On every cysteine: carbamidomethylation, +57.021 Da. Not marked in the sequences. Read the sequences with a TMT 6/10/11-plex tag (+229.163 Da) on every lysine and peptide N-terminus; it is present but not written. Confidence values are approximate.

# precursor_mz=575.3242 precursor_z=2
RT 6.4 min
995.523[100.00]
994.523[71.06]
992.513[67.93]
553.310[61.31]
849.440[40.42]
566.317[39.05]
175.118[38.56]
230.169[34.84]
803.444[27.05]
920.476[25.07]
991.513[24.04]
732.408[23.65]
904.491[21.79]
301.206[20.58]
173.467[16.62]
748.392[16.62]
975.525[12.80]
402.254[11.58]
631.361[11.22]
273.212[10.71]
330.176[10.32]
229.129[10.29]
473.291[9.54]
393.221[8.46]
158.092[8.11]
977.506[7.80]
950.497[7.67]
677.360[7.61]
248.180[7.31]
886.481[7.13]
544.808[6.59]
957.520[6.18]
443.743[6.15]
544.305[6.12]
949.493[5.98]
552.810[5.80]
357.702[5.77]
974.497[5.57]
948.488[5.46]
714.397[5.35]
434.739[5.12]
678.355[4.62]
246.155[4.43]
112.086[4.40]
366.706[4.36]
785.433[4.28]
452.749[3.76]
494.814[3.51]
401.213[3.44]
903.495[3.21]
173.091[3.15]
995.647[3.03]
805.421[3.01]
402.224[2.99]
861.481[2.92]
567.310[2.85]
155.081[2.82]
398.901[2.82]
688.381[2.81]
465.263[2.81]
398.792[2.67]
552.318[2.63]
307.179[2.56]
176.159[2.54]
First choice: ATATGTATAR [secure, 99%]
Share of listed intensity explained: 43%; Bond coverage: 8 of 9; From protein: Threo-3-hydroxyaspartate ammonia-lyase-like protein (CTHT_0051690, G0SDG4); Species: Chaetomium thermophilum; Order taken from the database: T4-G5
Fragment matches:
| m/z | ion |
|---|---|
| 112.09 | Imm-R-17 |
| 158.09 | y1-17 |
| 175.12 | y1 |
| 229.13 | y2-17 |
| 230.17 | whole tag |
| 246.16 | y2 |
| 273.21 | a1 |
| 301.21 | b1 |
| 330.18 | y3-17 |
| 401.21 | y4-17 |
| 402.25 | b2 |
| 473.29 | b3 |
| 566.32 | p-18^2 |
| 631.36 | b5 |
| 677.36 | y7 |
| 714.40 | b6-18 |
| 732.41 | b6 |
| 748.39 | y8 |
| 785.43 | b7-18 |
| 803.44 | b7 |
| 849.44 | y9 |
| 886.48 | b8-18 |
| 904.49 | b8 |
| 957.52 | b9-18 |
| 975.53 | b9 |

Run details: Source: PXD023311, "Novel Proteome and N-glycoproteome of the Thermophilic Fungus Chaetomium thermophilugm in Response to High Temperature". Taxonomy: Thermochaetoides thermophila. Sample details: strain: CGMCC 3.17990; material: mycelium; medium: CCM medium; time: 3 days growth; temperature: 30, 50 and 55 °C mixed in one TMT set; fraction: 6. The proteins had been digested by trypsin. Which instrument and fragmentation? Q Exactive Plus and HCD.